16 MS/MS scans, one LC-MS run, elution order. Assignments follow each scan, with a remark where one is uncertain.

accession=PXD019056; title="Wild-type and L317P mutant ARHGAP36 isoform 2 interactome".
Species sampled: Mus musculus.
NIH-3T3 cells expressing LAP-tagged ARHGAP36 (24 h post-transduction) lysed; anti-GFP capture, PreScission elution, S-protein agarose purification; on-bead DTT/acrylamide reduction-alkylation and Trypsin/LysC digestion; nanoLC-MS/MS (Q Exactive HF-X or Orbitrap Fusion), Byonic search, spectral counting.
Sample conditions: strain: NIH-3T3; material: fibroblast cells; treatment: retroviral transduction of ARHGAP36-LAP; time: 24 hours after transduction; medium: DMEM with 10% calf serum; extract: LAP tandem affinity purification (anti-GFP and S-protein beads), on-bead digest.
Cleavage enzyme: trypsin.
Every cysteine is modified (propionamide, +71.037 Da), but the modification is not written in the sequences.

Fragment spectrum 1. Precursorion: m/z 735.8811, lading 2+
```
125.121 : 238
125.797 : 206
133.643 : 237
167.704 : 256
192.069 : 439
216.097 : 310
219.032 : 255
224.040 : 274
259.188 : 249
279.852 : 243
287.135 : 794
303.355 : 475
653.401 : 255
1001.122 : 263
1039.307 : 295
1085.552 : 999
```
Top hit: ASGAVPASQAADGLGAK
Reliability: 0.60
Lower-ranked matches: none close
Annotation:
  1085.552 y12
  216.097 b3
  287.135 b4

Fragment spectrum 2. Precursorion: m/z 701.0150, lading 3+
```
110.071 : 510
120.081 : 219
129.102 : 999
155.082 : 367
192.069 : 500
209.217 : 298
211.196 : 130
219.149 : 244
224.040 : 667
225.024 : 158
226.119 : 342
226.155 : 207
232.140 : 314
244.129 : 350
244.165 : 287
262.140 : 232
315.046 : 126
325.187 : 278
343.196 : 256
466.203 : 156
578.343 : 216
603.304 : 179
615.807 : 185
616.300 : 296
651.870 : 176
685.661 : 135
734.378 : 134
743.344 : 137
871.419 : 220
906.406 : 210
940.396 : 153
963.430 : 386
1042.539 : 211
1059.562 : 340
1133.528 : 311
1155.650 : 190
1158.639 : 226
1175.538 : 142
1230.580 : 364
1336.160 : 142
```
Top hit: KGAGLGYSHPGLGSSEEIEGR
Reliability: 0.90
Lower-ranked matches: none close
Share of listed intensity explained: 30%
Backbone bonds with an ion: 7 of 20
Protein: RNA binding motif protein 6 (Rbm6, S4R1W5)
Residues the ladder does not order: K1-S8, G11-L12, S14-E16, E17-E19, G20-R21
Annotation:
  232.140 y2
  603.304 y5
  906.406 y8
  963.430 y9
  1133.528 y11
  1230.580 y12
  615.807 y12^2+
  734.378 b8
  871.419 b9
  120.081 b3-H2O^2+
  325.187 int. PGLG
  110.071 imm H

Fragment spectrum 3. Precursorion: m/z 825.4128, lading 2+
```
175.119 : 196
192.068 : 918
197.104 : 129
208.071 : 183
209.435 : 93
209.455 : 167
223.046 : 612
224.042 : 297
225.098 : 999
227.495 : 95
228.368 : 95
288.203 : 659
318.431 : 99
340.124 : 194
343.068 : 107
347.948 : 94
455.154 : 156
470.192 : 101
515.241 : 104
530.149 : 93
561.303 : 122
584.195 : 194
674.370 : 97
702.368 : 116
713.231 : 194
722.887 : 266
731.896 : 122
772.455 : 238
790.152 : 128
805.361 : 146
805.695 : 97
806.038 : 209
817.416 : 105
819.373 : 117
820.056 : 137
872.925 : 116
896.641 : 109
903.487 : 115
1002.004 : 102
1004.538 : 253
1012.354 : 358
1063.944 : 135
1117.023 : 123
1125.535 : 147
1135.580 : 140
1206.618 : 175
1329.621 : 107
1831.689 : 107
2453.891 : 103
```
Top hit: SDLQAMTMPTTPTKK
Reliability: 0.90
Lower-ranked matches: none close
Share of listed intensity explained: 10%
Backbone bonds with an ion: 5 of 14
Protein: Melanoma-associated antigen D1 (Maged2, Q9ER67)
Residues the ladder does not order: S1-Q4, P9-K15
Annotation:
  772.455 y7
  903.487 y8
  1004.538 y9
  1135.580 y10
  1206.618 y11
  515.241 b5

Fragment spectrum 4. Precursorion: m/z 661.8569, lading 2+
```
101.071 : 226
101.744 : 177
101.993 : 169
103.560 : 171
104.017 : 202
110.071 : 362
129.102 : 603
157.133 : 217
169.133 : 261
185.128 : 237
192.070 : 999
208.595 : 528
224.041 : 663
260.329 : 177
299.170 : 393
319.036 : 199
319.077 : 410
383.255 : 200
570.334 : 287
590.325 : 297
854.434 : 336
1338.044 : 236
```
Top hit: ALNVAYTVSTQR
Reliability: 0.90
Lower-ranked matches: none close
Share of listed intensity explained: 23%
Backbone bonds with an ion: 4 of 11
Protein: Germinal-center associated nuclear protein (Mcm3ap, Q9WUU9)
Residues the ladder does not order: A1-L2, V4-A5, Y6-T7, V8-R12
Annotation:
  590.325 y5
  854.434 y7
  185.128 b2
  299.170 b3
  157.133 a2
  101.071 imm Q

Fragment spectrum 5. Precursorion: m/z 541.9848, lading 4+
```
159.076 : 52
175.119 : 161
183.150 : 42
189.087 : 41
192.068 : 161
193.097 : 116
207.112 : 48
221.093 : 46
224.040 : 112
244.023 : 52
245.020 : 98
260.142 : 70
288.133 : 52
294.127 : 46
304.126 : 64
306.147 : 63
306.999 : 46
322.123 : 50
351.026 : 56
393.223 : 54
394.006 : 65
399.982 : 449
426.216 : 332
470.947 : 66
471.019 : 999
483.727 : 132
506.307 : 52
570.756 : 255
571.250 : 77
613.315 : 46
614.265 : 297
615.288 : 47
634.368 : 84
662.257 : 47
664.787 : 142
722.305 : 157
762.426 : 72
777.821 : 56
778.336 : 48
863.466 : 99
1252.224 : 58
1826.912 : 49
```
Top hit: ASFCLEDTSCDYGYHRR
Reliability: 0.99
Lower-ranked matches: none close
Share of listed intensity explained: 34%
Backbone bonds with an ion: 9 of 16
Protein: Protein-lysine 6-oxidase (Lox, P28301)
Residues the ladder does not order: A1-S2, C4-E6, Y12-R16
Annotation:
  175.119 y1
  426.216 y6^2+
  483.727 y7^2+
  570.756 y8^2+
  614.265 y9^2+
  664.787 y10^2+
  159.076 b2
  306.147 b3
  722.305 b6
  777.821 y12-H2O^2+
  288.133 b3-H2O

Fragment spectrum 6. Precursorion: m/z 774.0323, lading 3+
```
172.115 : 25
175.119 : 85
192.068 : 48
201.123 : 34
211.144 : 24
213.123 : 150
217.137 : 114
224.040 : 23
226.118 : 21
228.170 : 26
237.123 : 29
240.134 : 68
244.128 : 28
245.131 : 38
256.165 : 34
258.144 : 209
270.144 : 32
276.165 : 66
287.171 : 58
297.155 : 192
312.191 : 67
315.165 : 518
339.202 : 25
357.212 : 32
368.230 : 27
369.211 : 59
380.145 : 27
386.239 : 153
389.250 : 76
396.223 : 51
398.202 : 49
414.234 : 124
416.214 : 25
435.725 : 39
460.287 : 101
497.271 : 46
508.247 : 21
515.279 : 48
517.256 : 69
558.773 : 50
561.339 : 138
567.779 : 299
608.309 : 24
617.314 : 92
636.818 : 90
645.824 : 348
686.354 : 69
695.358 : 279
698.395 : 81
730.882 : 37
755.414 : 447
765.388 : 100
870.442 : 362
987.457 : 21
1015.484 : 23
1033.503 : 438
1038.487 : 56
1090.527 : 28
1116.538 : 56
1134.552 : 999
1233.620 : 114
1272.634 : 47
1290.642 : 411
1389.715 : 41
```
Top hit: MLADDAEAGAEDEKEVEELKK
Reliability: 0.60
Lower-ranked matches: none close
Annotation:
  1038.487 y19^2+
  245.131 b2
  217.137 a2

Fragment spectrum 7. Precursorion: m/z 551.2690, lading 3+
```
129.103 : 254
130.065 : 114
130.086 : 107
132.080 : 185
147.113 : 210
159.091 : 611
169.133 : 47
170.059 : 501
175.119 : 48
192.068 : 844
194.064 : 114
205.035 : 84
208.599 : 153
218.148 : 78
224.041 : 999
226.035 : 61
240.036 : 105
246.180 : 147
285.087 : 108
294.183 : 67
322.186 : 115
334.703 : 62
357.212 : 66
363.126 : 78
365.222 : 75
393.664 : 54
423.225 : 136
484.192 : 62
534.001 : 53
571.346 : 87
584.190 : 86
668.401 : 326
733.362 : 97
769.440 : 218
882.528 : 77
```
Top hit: WDDESHITPPVEVK
Reliability: 0.99
Lower-ranked matches: none close
Share of listed intensity explained: 38%
Backbone bonds with an ion: 7 of 13
Residues the ladder does not order: D2-H6, P10-E12
Annotation:
  147.113 y1
  246.180 y2
  571.346 y5
  668.401 y6
  334.703 y6^2+
  769.440 y7
  882.528 y8
  733.362 y13^2+
  129.103 y1-H2O
  130.086 y1-NH3
  357.212 y3-H2O
  294.183 int. PPV
  423.225 int. PPVE
  159.091 imm W

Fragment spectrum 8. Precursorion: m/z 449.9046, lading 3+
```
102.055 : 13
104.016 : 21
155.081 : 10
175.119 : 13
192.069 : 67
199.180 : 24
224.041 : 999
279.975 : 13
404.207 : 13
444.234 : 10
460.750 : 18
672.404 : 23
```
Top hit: QAEVLAEFERR
Reliability: 0.90
Lower-ranked matches: none close
Share of listed intensity explained: 5%
Backbone bonds with an ion: 3 of 10
Protein: U4/U6 small nuclear ribonucleoprotein Prp4 (Prpf4, Q9DAW6)
Residues the ladder does not order: Q1-V4, A6-R10
Annotation:
  175.119 y1
  404.207 y6^2+
  460.750 y7^2+
  444.234 prec-NH3^3+
  102.055 imm E

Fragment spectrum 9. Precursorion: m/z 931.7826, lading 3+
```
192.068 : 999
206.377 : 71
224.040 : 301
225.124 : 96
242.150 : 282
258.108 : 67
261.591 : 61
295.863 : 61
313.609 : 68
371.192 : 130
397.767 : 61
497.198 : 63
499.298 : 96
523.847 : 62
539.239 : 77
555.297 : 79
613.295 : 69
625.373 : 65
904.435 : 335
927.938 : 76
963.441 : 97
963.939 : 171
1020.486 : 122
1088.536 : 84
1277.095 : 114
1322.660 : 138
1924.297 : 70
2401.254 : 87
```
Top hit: LQEANAQLAEQTCPHDLEMTPVQR
Reliability: 0.90
Lower-ranked matches: none close
Share of listed intensity explained: 33%
Backbone bonds with an ion: 8 of 23
Protein: Lethal(2) giant larvae protein homolog 1 (Llgl1, Q80Y17)
Residues the ladder does not order: L1-Q2, A4-L8, E10-C13, D16-T20, P21-R24
Annotation:
  499.298 y4
  1088.536 y9
  613.295 y10^2+
  1322.660 y11
  927.938 y15^2+
  963.441 y16^2+
  242.150 b2
  371.192 b3
  225.124 b2-NH3
  539.239 b5-NH3
  963.939 y16^2+ isotope

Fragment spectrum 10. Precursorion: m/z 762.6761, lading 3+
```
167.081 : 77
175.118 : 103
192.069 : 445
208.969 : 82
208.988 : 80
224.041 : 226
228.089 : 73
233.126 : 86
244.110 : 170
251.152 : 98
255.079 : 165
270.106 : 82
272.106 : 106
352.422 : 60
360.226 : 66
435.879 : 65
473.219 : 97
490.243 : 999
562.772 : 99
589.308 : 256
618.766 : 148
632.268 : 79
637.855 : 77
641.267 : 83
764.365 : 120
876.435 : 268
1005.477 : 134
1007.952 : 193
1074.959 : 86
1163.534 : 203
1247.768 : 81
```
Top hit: CPPNEHSCLGTELCVPMSR
Reliability: 0.90
Lower-ranked matches: none close
Share of listed intensity explained: 55%
Backbone bonds with an ion: 7 of 18
Protein: Prolow-density lipoprotein receptor-related protein 1 (Lrp1, Q91ZX7)
Residues the ladder does not order: C1-P2, P3-L9, G10-T11, L13-C14, P16-S18
Annotation:
  175.118 y1
  490.243 y4
  589.308 y5
  876.435 y7
  1005.477 y8
  1163.534 y10
  1007.952 y17^2+
  272.106 b2
  641.267 b11^2+
  473.219 y4-NH3
  632.268 b11-H2O^2+
  244.110 a2

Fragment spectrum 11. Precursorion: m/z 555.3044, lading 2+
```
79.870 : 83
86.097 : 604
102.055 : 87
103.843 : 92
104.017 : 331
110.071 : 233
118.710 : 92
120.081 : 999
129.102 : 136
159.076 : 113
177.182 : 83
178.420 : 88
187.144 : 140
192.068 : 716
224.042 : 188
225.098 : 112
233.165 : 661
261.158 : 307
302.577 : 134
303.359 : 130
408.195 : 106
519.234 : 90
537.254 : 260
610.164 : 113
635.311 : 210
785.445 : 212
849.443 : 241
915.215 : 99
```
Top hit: FLTLNIM[+15.9949]NK
Reliability: 0.99
Lower-ranked matches: none close
Share of listed intensity explained: 49%
Backbone bonds with an ion: 4 of 8
Protein: Prolyl endopeptidase-like (Prepl, Q8C167)
Residues the ladder does not order: F1-L2, T3-L4, N5-I6, N8-K9
Annotation:
  408.195 y3
  635.311 y5
  261.158 b2
  849.443 b7
  129.102 y1-H2O
  233.165 a2
  86.097 imm L/I
  120.081 imm F

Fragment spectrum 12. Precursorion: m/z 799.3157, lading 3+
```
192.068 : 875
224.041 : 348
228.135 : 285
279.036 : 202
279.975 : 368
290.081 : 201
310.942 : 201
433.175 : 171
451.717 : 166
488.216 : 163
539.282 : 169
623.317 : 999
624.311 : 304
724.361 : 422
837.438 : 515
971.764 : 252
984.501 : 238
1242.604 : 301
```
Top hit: CDDYDGDHDCMFLTPTYSR
Reliability: 0.90
Lower-ranked matches: none close
Share of listed intensity explained: 38%
Backbone bonds with an ion: 5 of 18
Protein: E3 ubiquitin-protein ligase Praja-2 (Pja2, Q80U04)
Residues the ladder does not order: C1-D2, D3-M11, P15-R19
Annotation:
  623.317 y5
  724.361 y6
  837.438 y7
  984.501 y8
  290.081 b2

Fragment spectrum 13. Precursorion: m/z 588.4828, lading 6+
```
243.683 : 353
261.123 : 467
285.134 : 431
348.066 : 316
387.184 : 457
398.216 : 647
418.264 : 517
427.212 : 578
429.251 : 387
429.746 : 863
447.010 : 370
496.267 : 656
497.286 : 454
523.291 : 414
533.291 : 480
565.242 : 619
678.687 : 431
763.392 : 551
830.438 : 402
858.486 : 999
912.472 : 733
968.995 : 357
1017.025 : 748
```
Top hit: IFHVTDNAVIKPGTPLYAAHFRPGQYVDVTAK
Reliability: 0.60
Lower-ranked matches: none close
Annotation:
  418.264 y4
  533.291 y5
  830.438 y15^2+
  1017.025 y18^2+
  763.392 y21^3+
  398.216 b3
  497.286 b4
  387.184 int. DVTA

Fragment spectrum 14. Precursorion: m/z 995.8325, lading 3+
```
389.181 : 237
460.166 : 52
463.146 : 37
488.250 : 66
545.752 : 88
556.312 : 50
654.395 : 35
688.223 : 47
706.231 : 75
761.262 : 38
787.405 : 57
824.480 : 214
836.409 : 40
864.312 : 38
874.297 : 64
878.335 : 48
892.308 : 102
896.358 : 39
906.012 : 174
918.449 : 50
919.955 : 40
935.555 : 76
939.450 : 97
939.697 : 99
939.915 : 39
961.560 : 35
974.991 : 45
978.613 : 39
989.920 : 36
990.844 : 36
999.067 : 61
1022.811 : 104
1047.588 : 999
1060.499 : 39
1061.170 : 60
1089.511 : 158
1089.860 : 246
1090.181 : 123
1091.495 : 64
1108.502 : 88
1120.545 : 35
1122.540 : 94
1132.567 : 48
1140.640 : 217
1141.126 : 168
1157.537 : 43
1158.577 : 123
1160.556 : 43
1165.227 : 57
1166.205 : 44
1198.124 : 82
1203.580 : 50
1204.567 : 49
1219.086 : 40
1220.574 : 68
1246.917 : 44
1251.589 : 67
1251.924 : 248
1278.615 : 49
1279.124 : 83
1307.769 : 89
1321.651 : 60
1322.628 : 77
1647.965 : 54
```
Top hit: MDTDQDWPSVYPTAAPFKPSAVPLPVR
Reliability: 0.90
Lower-ranked matches: none close
Share of listed intensity explained: 42%
Backbone bonds with an ion: 10 of 26
Protein: Small ribosomal subunit protein mS35 (Mrps35, Q8BJZ4)
Residues the ladder does not order: M1-D4, S9-V10, P12-A15, P16-K18, P19-P23, L24-R27
Annotation:
  935.555 y9
  1307.769 y12
  654.395 y12^2+
  1647.965 y16
  824.480 y16^2+
  906.012 y17^2+
  999.067 y19^2+
  1047.588 y20^2+
  1140.640 y21^2+
  1198.124 y22^2+
  463.146 b4
  706.231 b6
  892.308 b7
  1251.589 b23^2+
  688.223 b6-H2O
  874.297 b7-H2O
  864.312 a7
  460.166 int. DTDQ

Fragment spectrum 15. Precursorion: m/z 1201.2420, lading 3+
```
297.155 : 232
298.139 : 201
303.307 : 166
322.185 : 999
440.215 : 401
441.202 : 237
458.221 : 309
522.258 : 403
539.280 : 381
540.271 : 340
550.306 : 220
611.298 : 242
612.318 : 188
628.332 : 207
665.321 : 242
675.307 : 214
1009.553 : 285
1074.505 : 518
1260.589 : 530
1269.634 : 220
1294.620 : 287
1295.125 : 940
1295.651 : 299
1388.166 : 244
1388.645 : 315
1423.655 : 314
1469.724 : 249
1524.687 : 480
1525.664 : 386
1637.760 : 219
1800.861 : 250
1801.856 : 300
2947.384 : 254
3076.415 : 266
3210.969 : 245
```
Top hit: QIDTVAAEWPAQTNYLYLTYWGNTHDLDFR
Reliability: 0.90
Lower-ranked matches: none close
Share of listed intensity explained: 60%
Backbone bonds with an ion: 12 of 29
Protein: Multifunctional protein CAD (Cad, B2RQC6)
Residues the ladder does not order: Q1-T4, V5-A6, A7-W9, P10-L16, G22-H25, L27-D28, F29-R30
Annotation:
  322.185 y2
  550.306 y4
  665.321 y5
  1074.505 y9
  1260.589 y10
  1423.655 y11
  1524.687 y12
  1637.760 y13
  1800.861 y14
  1294.620 y21^2+
  458.221 b4
  628.332 b6
  1801.856 b16
  440.215 b4-H2O
  441.202 b4-NH3
  539.280 b5-H2O
  540.271 b5-NH3
  611.298 b6-NH3
  297.155 int. PAQ
  675.307 int. PAQTNY

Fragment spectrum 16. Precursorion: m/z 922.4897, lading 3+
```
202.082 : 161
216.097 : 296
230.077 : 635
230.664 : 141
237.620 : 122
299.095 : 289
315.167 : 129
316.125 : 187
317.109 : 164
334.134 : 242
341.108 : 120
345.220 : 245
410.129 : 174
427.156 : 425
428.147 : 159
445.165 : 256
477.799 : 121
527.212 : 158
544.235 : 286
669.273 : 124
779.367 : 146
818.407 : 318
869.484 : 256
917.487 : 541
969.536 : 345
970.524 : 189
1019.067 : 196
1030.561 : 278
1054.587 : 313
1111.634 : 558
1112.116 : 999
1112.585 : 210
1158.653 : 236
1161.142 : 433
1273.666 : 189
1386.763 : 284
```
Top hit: DNSQVNAVTVHTLLDKLVNMLDAVR
Reliability: 0.99
Lower-ranked matches: none close
Share of listed intensity explained: 71%
Backbone bonds with an ion: 15 of 24
Protein: Caveolae-associated protein 2 (Cavin2, Q63918)
Residues the ladder does not order: D1-N2, T9-V10, H11-L13, N19-D22, A23-R25
Annotation:
  345.220 y3
  818.407 y7
  917.487 y8
  1030.561 y9
  1158.653 y10
  1273.666 y11
  1386.763 y12
  869.484 y15^2+
  969.536 y17^2+
  1019.067 y18^2+
  1054.587 y19^2+
  1111.634 y20^2+
  1161.142 y21^2+
  230.077 b2
  317.109 b3
  445.165 b4
  544.235 b5
  299.095 b3-H2O
  427.156 b4-H2O
  428.147 b4-NH3
  527.212 b5-NH3
  202.082 a2
  216.097 int. SQ